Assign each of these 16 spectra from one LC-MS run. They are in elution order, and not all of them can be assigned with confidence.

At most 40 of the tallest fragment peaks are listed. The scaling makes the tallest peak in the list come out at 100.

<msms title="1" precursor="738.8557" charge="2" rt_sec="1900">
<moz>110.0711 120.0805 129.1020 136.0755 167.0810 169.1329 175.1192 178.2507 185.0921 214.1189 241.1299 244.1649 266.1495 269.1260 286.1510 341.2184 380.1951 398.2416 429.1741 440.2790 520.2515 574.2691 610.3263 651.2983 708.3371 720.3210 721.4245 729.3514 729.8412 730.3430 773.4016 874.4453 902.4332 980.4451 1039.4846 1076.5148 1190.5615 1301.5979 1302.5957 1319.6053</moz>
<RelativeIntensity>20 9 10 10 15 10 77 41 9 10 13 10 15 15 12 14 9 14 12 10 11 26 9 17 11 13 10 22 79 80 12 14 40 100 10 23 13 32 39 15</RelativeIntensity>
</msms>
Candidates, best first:
  RENPLYEHFDR selected as M+1	0.99
PTMs: none; Intensity explained: 64%; Bonds covered: 8 of 10; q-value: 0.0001
Peaks accounted for: y1 = 175.1192, y4 = 574.2691, y8 = 1076.5148, y9 = 1190.5615, y10 = 1319.6053, b2 = 286.1510, b5 = 610.3263, b6 = 773.4016, b7 = 902.4332, b8 = 1039.4846, b8++ = 520.2515, b10 = 1301.5979, b10++ = 651.2983, y10-NH3 = 1302.5957, b2-NH3 = 269.1260, a7 = 874.4453, precursor-H2O++ = 729.3514, precursor-NH3++ = 729.8412, imm H = 110.0711, imm F = 120.0805, imm Y = 136.0755, precursor-NH3++ isotope = 730.3430

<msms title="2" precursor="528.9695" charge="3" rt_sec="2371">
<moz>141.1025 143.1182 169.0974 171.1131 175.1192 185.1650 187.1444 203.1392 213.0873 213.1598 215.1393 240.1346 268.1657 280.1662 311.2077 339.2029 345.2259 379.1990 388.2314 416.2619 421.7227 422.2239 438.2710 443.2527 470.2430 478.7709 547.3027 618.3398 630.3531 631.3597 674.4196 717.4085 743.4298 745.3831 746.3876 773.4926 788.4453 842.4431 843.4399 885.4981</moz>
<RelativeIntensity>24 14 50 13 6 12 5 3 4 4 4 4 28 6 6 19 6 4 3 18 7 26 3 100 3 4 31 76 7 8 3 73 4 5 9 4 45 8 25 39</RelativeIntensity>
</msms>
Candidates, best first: unassigned

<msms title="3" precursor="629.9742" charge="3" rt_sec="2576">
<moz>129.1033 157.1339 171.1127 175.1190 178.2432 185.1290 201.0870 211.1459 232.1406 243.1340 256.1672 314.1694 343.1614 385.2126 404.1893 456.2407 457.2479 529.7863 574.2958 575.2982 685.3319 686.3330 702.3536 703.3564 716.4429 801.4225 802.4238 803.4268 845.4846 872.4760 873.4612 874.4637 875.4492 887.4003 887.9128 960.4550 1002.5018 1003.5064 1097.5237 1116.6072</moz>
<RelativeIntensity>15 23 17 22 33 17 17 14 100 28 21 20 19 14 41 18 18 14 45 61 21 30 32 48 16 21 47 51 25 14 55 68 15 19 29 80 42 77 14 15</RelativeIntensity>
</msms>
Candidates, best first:
  LGETELFHPTGETYHR selected as M+1	0.85
  something unlisted	0.15
PTMs: none; Intensity explained: 9%; Bonds covered: 3 of 15; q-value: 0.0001
Peaks accounted for: y1 = 175.1190, y8 = 960.4550, b2 = 171.1127

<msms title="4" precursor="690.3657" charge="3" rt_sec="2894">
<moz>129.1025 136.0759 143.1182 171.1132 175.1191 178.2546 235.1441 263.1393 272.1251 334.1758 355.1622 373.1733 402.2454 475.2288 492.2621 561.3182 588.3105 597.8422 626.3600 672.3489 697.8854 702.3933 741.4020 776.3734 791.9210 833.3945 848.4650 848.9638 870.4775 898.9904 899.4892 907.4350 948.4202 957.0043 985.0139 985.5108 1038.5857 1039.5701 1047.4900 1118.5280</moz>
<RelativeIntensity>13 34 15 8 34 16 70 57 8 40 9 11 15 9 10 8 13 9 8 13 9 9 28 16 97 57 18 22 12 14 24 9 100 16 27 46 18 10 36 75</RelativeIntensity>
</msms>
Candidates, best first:
  VGDTITSAERPAPAPLPGYR selected as M+1	0.99
PTMs: none; Intensity explained: 45%; Bonds covered: 12 of 19; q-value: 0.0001
Peaks accounted for: y1 = 175.1191, y4 = 492.2621, y6 = 702.3933, y8 = 870.4775, y10 = 1038.5857, y11++ = 597.8422, y13++ = 697.8854, y14++ = 741.4020, y15++ = 791.9210, y16++ = 848.4650, y17++ = 898.9904, y19++ = 985.0139, b3 = 272.1251, b4 = 373.1733, y4-NH3 = 475.2288, y5-NH3 = 588.3105, b4-H2O = 355.1622, a2 = 129.1025, imm Y = 136.0759, y16++ isotope = 848.9638, y17++ isotope = 899.4892, y19++ isotope = 985.5108

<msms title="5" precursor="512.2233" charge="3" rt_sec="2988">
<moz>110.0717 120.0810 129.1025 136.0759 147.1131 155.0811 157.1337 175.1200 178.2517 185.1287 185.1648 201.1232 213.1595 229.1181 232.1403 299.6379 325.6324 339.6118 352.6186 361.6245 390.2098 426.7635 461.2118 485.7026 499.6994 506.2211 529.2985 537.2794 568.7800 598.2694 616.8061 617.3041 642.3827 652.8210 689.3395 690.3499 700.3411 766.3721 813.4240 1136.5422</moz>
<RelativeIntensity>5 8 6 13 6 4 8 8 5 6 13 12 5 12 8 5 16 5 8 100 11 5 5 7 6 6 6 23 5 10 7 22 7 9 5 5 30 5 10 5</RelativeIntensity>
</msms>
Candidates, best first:
  GTAQNPDIYFQSR with a calcium ion in place of two protons (+37.947 Da) (unlocalised)	0.40
  something unlisted	0.60
Peaks accounted for: y1 = 175.1200, y3 = 390.2098, y4 = 537.2794, y5 = 700.3411, y6 = 813.4240, precursor-H2O+++ = 506.2211, imm F = 120.0810, imm Y = 136.0759

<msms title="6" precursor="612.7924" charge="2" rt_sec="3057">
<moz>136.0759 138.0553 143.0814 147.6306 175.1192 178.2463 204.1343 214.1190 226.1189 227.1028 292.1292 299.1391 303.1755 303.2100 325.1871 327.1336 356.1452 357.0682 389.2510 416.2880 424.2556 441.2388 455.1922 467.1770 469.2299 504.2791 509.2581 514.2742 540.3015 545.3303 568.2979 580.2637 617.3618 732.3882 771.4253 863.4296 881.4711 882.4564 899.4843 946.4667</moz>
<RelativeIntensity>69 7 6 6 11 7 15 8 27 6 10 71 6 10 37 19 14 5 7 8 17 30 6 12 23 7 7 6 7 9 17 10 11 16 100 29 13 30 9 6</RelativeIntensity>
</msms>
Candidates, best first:
  AAAM[Oxidation]MDIDLTR selected as M+1	0.90
PTMs: oxidation on M4; Intensity explained: 14%; Bonds covered: 8 of 10; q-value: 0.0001
Peaks accounted for: y1 = 175.1192, y3 = 389.2510, y4 = 504.2791, y5 = 617.3618, y6 = 732.3882, y7 = 863.4296, b2 = 143.0814, b3 = 214.1190, y8-CH4SO = 946.4667

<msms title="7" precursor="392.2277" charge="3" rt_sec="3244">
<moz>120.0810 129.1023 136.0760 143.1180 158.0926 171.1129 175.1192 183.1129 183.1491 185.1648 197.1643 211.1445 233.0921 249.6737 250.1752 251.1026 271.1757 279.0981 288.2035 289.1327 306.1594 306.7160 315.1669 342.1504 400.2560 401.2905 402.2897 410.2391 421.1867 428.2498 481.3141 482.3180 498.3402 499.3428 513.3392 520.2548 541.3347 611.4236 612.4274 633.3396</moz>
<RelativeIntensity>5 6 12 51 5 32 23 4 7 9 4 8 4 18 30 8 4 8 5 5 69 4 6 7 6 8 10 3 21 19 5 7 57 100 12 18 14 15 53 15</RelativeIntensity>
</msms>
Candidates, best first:
  KADLILVDMR selected as M+1	0.99
PTMs: none; Intensity explained: 32%; Bonds covered: 7 of 9; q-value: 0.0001
Peaks accounted for: y1 = 175.1192, y2 = 306.1594, y3 = 421.1867, y4 = 520.2548, y5 = 633.3396, b3 = 315.1669, b4 = 428.2498, b5 = 541.3347, y1-NH3 = 158.0926, y2-NH3 = 289.1327, b2-NH3 = 183.1129, b4-H2O = 410.2391, a4 = 400.2560, a5 = 513.3392

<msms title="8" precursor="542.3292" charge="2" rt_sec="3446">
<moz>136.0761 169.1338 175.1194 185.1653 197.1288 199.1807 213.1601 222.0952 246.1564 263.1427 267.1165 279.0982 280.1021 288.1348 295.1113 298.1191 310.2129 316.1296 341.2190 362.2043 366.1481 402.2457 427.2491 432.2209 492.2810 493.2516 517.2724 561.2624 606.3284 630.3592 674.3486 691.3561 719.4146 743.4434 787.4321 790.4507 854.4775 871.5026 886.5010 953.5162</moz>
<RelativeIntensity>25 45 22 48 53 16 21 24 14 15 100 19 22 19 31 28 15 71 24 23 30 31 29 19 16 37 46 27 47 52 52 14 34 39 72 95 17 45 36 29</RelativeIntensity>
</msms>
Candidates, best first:
  LVQIIN[Deamidated]NLR	0.95
PTMs: deamidation on N6; Intensity explained: 25%; Bonds covered: 6 of 8; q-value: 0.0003
Peaks accounted for: y1 = 175.1194, y3 = 402.2457, y4 = 517.2724, y5 = 630.3592, y6 = 743.4434, y7 = 871.5026, b2 = 213.1601, b3 = 341.2190, y7-NH3 = 854.4775, a2 = 185.1653

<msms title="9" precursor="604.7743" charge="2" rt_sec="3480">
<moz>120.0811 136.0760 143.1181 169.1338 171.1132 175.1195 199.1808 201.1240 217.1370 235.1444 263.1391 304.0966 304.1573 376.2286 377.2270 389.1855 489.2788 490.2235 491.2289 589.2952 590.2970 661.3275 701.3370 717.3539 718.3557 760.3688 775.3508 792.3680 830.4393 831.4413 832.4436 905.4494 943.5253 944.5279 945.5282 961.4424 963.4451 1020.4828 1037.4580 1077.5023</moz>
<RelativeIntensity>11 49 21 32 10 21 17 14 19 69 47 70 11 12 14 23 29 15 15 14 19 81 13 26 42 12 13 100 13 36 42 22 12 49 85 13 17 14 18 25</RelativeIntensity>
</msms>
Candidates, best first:
  MGDIMGDLNSR	0.99
PTMs: none; Intensity explained: 31%; Bonds covered: 7 of 10; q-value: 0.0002
Peaks accounted for: y1 = 175.1195, y4 = 489.2788, y6 = 661.3275, y7 = 792.3680, y8 = 905.4494, y9 = 1020.4828, y10 = 1077.5023, b3 = 304.0966

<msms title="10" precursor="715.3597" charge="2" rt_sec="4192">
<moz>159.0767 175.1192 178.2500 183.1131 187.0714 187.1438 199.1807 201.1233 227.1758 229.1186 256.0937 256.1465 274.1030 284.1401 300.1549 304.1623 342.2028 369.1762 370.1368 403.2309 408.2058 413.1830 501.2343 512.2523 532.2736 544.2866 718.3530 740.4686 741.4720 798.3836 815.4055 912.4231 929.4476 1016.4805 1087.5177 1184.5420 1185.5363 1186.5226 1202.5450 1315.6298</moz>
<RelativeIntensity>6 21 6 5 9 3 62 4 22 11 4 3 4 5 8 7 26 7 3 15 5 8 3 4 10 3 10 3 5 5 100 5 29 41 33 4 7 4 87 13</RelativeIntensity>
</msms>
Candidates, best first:
  ILDASNPWEVER selected as M+1	0.99
PTMs: none; Intensity explained: 93%; Bonds covered: 11 of 11; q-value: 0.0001
Peaks accounted for: y1 = 175.1192, y2 = 304.1623, y3 = 403.2309, y4 = 532.2736, y5 = 718.3530, y6 = 815.4055, y6++ = 408.2058, y7 = 929.4476, y8 = 1016.4805, y9 = 1087.5177, y10 = 1202.5450, y11 = 1315.6298, b2 = 227.1758, b3 = 342.2028, y6-NH3 = 798.3836, y7-NH3 = 912.4231, y10-H2O = 1184.5420, a2 = 199.1807, internal AS = 159.0767, internal DA = 187.0714, internal LD-CO = 201.1233, internal LD = 229.1186, internal DAS-H2O = 256.0937, internal PW-CO = 256.1465, internal DAS = 274.1030, internal PW = 284.1401, internal LDA = 300.1549, internal PWE = 413.1830, internal PWEV = 512.2523, y10-H2O isotope = 1185.5363

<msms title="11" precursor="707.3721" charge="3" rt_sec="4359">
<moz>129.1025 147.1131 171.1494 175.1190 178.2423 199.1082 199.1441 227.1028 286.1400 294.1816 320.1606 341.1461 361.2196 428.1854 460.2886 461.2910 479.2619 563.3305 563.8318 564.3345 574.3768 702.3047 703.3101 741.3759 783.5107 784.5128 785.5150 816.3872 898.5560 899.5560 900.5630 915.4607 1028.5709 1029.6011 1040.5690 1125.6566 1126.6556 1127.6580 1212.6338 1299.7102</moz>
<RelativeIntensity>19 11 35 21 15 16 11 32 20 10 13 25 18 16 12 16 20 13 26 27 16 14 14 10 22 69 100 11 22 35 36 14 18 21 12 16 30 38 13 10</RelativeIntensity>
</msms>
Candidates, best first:
  VVGYVFQNPDHQIFAGTVK selected as M+1	0.60
  KVVDM[Oxidation]AFAGGLAREDHIFK	0.10
  something unlisted	0.30
Different peptides fit this precursor.
Peaks accounted for, assuming the first: y1 = 147.1131, y11 = 1212.6338, b2 = 199.1441, y1-H2O = 129.1025, a2 = 171.1494

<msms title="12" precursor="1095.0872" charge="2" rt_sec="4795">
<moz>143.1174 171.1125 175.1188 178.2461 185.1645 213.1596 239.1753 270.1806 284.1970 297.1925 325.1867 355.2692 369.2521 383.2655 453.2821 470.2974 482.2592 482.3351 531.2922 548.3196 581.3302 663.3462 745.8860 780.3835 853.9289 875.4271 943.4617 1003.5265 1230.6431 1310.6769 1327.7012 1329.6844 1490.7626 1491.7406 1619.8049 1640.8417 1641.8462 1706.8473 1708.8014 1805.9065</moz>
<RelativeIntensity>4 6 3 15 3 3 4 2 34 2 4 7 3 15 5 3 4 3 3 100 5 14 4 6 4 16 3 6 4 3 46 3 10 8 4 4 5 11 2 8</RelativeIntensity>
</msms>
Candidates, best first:
  GILVVSEYPGGLKPDDPIYR selected as M+1	0.99
PTMs: none; Intensity explained: 84%; Bonds covered: 13 of 19; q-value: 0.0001
Peaks accounted for: y1 = 175.1188, y4 = 548.3196, y5 = 663.3462, y7 = 875.4271, y8 = 1003.5265, y11 = 1230.6431, y12 = 1327.7012, y13 = 1490.7626, y13++ = 745.8860, y14 = 1619.8049, y15 = 1706.8473, y15++ = 853.9289, y16 = 1805.9065, b2 = 171.1125, b3 = 284.1970, b4 = 383.2655, b5 = 482.3351, b16 = 1640.8417, y4-NH3 = 531.2922, y12-NH3 = 1310.6769, a2 = 143.1174, a4 = 355.2692, internal LV-CO = 185.1645, internal LV = 213.1596, internal PGGL = 325.1867, internal PGGLK = 453.2821, b16 isotope = 1641.8462

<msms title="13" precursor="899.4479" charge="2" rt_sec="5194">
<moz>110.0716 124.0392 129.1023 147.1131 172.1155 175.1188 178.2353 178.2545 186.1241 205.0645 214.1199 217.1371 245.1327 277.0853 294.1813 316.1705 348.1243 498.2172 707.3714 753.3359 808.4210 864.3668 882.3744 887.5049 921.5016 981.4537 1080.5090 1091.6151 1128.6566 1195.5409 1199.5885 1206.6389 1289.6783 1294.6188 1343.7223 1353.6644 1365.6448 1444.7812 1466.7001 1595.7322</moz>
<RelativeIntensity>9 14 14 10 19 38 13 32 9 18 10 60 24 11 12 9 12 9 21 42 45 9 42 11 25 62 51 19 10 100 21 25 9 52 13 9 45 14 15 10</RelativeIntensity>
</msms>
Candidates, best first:
  MIAEM[Oxidation]N[Deamidated]GLITGNEIFK	0.90
PTMs: oxidation on M5 and deamidation on N6; Intensity explained: 30%; Bonds covered: 10 of 15
Peaks accounted for: y1 = 147.1131, y2 = 294.1813, y6 = 707.3714, y7 = 808.4210, y8 = 921.5016, y10 = 1091.6151, y11 = 1206.6389, y12 = 1353.6644, b2 = 245.1327, b3 = 316.1705, y1-H2O = 129.1023, y12-CH4SO = 1289.6783, a2 = 217.1371, internal AEM[Oxidation] = 348.1243

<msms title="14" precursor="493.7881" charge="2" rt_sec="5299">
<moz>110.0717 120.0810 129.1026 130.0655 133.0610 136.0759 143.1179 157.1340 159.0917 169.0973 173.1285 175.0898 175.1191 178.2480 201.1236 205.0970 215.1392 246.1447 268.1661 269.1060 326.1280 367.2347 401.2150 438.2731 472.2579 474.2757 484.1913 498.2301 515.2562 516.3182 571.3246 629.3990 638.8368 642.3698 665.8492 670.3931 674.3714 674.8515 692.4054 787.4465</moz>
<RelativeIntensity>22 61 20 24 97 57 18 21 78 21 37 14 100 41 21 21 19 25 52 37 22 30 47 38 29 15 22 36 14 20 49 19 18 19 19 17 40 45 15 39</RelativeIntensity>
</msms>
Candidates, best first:
  FGVPAVVAIN	0.98
PTMs: none; Intensity explained: 35%; Bonds covered: 7 of 9; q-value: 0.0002
Peaks accounted for: y1 = 133.0610, y2 = 246.1447, b2 = 205.0970, b4 = 401.2150, b5 = 472.2579, b6 = 571.3246, b7 = 670.3931, internal VPA = 268.1661, internal VPAV = 367.2347, internal PAVVA = 438.2731, imm F = 120.0810

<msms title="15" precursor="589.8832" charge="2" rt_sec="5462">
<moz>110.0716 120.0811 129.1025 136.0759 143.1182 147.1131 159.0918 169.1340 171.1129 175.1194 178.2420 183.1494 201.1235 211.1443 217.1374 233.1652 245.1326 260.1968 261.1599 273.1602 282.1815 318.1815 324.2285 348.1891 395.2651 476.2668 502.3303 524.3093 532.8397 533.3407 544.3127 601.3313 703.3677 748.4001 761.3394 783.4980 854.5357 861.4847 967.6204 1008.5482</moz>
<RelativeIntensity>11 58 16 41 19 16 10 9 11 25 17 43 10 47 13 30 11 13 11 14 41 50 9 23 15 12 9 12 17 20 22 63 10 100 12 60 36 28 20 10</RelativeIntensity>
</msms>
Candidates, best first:
  LPLAPAILELK selected as M+1	0.99
PTMs: none; Intensity explained: 37%; Bonds covered: 6 of 10; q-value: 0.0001
Peaks accounted for: y1 = 147.1131, y2 = 260.1968, y7 = 783.4980, y8 = 854.5357, y9 = 967.6204, y10++ = 532.8397, b2 = 211.1443, b3 = 324.2285, b4 = 395.2651, y1-H2O = 129.1025, a2 = 183.1494, internal PLA = 282.1815, internal PAILE = 524.3093, y10++ isotope = 533.3407

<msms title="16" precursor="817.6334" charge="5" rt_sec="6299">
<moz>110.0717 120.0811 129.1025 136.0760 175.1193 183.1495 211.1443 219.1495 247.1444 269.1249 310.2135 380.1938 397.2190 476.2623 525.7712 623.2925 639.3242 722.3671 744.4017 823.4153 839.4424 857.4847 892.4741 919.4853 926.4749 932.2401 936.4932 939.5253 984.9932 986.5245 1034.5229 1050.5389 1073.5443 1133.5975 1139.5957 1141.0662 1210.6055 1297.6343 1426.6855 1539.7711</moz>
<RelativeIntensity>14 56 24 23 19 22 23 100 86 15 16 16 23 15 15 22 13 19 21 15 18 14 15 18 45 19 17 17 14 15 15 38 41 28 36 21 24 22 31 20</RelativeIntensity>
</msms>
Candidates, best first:
  VFIPPAYGHVTINPGNKPLVMANLIESHFSSLYGPFR selected as M+1	0.80
  VFIPPAYGHVTIN[Deamidated]PGNKPLVMANLIESHFSSLYGPFR	0.05
  something unlisted	0.15
The 1 Da shift has two readings: isotope or deamidation.
Peaks accounted for, assuming the first: y1 = 175.1193, y4 = 476.2623, y5 = 639.3242, y7 = 839.4424, y8 = 926.4749, y9 = 1073.5443, y10 = 1210.6055, y11 = 1297.6343, y12 = 1426.6855, y13 = 1539.7711, y17++ = 984.9932, y18++ = 1034.5229, y20++ = 1139.5957, b2 = 247.1444, a2 = 219.1495, internal IP-CO = 183.1495, internal IP = 211.1443, internal NPG = 269.1249, internal PLV = 310.2135, internal PGNK = 397.2190, internal PPAYGH = 623.2925, imm H = 110.0717, imm F = 120.0811, imm Y = 136.0760

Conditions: Taxonomy: Moorella thermoacetica ATCC 39073. Sample conditions: strain: ATCC 39073. The digesting enzyme was trypsin. Acquired on Orbitrap Fusion Lumos with HCD.